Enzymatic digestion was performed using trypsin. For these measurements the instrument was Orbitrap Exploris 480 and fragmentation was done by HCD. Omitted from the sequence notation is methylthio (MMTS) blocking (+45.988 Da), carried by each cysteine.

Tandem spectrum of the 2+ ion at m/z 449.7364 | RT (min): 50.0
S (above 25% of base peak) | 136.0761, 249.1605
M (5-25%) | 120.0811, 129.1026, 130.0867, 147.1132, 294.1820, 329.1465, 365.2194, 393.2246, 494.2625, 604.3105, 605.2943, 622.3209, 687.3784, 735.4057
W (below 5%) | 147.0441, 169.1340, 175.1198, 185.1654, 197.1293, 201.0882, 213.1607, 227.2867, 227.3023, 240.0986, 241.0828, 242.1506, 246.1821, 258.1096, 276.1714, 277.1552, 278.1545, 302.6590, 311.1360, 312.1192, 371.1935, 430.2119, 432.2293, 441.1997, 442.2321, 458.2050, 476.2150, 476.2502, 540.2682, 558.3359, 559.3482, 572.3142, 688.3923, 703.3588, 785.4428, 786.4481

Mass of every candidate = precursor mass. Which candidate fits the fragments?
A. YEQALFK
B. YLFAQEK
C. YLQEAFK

C. The matched b and y ions number 4 for A, 4 for B and 8 for C.

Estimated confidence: firm
Peak assignments: 120.0811 = imm(F); 129.1026 = y1-H2O; 130.0867 = y1-NH3; 136.0761 = imm(Y); 147.1132 = y1; 201.0882 = internal EA; 240.0986 = internal QE-H2O; 242.1506 = internal LQ; 249.1605 = a2; 258.1096 = internal QE; 276.1714 = y2-H2O; 277.1552 = b2; 294.1820 = y2; 302.6590 = y5-H2O^2; 311.1360 = internal QEA-H2O; 329.1465 = internal QEA; 365.2194 = y3; 371.1935 = internal LQE; 442.2321 = internal LQEA; 476.2150 = internal QEAF; 476.2502 = y4-H2O; 494.2625 = y4; 604.3105 = y5-H2O; 605.2943 = b5; 622.3209 = y5; 735.4057 = y6